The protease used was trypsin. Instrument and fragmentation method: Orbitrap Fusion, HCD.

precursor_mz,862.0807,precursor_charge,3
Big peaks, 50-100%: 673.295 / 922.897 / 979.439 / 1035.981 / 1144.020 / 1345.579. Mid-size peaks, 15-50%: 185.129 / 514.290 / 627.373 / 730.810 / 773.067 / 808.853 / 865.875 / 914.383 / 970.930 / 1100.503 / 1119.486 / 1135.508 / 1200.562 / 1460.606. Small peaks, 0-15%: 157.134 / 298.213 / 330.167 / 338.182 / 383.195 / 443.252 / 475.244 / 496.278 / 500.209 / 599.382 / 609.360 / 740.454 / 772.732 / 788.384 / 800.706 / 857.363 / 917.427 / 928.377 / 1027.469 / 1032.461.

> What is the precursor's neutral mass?
Applying (m/z − 1.00728) × 3 yields 2583.220 Da.

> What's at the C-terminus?
The residue is arginine (R).

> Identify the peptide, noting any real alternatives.
LALSELINNGVDPESDEGQQHYR (prob. 99%)

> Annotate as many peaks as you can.
m/z 157.134: a2
m/z 185.129: b2
m/z 298.213: b3
m/z 330.167: int. LSE
m/z 338.182: y2
m/z 443.252: int. LSEL
m/z 475.244: y3
m/z 496.278: b5-H2O
m/z 514.290: b5
m/z 599.382: a6
m/z 609.360: b6-H2O
m/z 627.373: b6
m/z 673.295: y11^2+
m/z 730.810: y12^2+
m/z 740.454: b7
m/z 788.384: y6
m/z 800.706: y21^3+
m/z 808.853: y14^2+
m/z 857.363: y15-NH3^2+
m/z 865.875: y15^2+
m/z 914.383: y16-NH3^2+
m/z 917.427: y7
m/z 922.897: y16^2+
m/z 970.930: y17-NH3^2+
m/z 979.439: y17^2+
m/z 1027.469: y18-NH3^2+
m/z 1032.461: y8
m/z 1035.981: y18^2+
m/z 1100.503: y19^2+
m/z 1119.486: y9
m/z 1135.508: y20-NH3^2+
m/z 1144.020: y20^2+
m/z 1200.562: y21^2+
m/z 1345.579: y11
m/z 1460.606: y12